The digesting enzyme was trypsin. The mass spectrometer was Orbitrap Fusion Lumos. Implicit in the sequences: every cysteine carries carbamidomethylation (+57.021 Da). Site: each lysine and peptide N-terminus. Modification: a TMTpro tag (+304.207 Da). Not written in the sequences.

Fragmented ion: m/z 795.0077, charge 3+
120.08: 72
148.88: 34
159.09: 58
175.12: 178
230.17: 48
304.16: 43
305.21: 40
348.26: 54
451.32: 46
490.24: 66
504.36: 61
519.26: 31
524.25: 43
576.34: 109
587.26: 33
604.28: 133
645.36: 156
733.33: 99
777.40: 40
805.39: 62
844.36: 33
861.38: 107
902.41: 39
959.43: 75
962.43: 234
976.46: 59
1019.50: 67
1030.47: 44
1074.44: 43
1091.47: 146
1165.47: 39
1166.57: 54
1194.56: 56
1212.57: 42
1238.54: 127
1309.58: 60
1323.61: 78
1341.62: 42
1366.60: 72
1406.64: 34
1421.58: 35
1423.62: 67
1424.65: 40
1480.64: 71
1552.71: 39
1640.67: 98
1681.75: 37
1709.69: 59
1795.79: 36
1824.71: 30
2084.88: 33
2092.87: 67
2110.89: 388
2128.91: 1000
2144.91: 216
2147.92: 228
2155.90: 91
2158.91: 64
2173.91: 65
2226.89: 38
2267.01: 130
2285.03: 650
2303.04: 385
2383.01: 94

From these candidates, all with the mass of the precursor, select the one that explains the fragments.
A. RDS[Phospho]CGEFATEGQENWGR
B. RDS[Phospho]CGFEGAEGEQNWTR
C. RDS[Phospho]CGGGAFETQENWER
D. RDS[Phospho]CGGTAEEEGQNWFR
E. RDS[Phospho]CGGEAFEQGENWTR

C
Ion types: b and y; matched: 5 for A, 5 for B, 17 for C, 6 for D and 6 for E.

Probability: 0.99
Assignments: y_1 at 175.12; y_2 at 304.16; y_3 at 490.24; y_4 at 604.28; y_5 at 733.33; y_6 at 861.38; y_7 at 962.43; y_8 at 1091.47; y_9 at 1238.54; y_10 at 1309.58; y_11 at 1366.60; y_12 at 1423.62; y_13 at 1480.64; y_14 at 1640.67; b_2 at 576.34; b_7 at 1074.44; b_10 at 1421.58; y_4-17 at 587.26; y_6-17 at 844.36; y_15-98 at 1709.69; y_16-98 at 1824.71; b_3-98 at 645.36; b_4-98 at 805.39; b_7-98 at 976.46; b_8-98^2 at 524.25; b_9-98 at 1194.56; b_10-98 at 1323.61; b_11-98 at 1424.65; b_12-98 at 1552.71; b_13-98 at 1681.75; b_14-98 at 1795.79; parent at 2383.01; imm F at 120.08; imm W at 159.09; tag ion at 305.21